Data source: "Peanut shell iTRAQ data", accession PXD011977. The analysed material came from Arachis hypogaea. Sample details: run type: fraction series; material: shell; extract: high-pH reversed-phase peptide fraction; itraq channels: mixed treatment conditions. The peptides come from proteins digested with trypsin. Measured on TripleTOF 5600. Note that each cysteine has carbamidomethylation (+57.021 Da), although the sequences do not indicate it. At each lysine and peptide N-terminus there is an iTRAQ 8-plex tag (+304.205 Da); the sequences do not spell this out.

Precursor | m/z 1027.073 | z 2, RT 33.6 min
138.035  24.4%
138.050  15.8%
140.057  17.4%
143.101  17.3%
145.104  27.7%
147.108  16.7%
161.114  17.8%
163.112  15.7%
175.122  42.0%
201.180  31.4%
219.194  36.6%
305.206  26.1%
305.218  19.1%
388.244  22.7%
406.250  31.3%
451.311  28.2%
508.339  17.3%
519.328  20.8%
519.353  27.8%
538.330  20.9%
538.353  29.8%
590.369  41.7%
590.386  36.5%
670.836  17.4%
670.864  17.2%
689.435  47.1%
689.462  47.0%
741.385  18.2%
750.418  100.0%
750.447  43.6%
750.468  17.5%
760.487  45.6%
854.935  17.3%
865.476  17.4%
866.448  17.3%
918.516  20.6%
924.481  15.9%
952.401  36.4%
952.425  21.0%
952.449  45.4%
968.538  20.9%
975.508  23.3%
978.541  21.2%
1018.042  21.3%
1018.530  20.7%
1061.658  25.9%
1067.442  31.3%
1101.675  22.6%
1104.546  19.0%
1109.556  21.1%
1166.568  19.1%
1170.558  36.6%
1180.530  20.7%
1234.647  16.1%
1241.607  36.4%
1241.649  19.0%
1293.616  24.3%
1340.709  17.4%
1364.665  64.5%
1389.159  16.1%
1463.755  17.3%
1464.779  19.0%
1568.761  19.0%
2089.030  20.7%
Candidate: TLAVALIDSSSSNVTDR (prob. 0.99)
PTMs: only the fixed ones
Bond coverage: 8 of 16
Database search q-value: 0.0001
Precursor neutral mass: 2052.131 Da
Assigned peaks:
y1 175.122
b2 519.353
b3 590.386
b4 689.462
b5 760.487
y9 952.425
parent-H2O++ 1018.042
parent-NH3++ 1018.530
y10 1067.442
b8 1101.675
y11 1180.530
y12 1293.616
y13 1364.665
y14 1463.755